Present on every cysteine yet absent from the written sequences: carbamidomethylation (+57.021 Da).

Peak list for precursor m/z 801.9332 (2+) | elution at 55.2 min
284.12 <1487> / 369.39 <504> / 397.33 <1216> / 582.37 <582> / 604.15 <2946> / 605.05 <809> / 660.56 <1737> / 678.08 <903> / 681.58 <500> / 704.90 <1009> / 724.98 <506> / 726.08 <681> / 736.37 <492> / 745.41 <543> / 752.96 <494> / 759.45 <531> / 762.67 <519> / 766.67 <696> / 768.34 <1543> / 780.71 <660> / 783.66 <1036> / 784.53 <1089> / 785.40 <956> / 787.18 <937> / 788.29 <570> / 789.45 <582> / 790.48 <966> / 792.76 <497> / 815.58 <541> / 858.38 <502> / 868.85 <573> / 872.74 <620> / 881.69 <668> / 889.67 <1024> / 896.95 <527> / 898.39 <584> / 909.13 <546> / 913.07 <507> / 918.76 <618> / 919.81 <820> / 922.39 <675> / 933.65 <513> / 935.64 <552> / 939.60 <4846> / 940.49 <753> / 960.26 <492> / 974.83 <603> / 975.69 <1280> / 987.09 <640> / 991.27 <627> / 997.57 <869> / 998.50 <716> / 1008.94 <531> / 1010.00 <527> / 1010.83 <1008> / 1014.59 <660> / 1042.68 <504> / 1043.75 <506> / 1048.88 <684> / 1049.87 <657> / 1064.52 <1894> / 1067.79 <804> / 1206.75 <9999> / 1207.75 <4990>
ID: GLIIPVEISVYEDR
Probability correct: 0.99
Modified residues: none; Molecular formula: C73H119N17O23; Precursor mass error: -9.1 ppm; Matched intensity: 37%; Bond coverage: 4 of 13; Precursor neutral mass: 1601.852 Da; Termini: one end was not made by the enzyme; Order not fixed by the main ion series: G1-I3, P5-I8, S9-V10, Y11-R14
Annotation:
b(3): 284.12
a(4): 369.39
b(4): 397.33
y(4): 582.37
y(10)(2+): 604.15
y(11)(2+): 660.56
y(6): 768.34
y(10): 1206.75
y(10)+i: 1207.75

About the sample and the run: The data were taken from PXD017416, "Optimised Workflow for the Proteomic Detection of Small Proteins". The sample derives from Bacillus subtilis subsp. subtilis str. 168. Sample conditions: strain: 168 trp+; material: cells (intracellular proteins); extract: Arg-C digest; method: LTQ Orbitrap Elite, CID. The peptide ions were fragmented by CID. Low-resolution MS/MS; allow 0.5 m/z on fragment masses.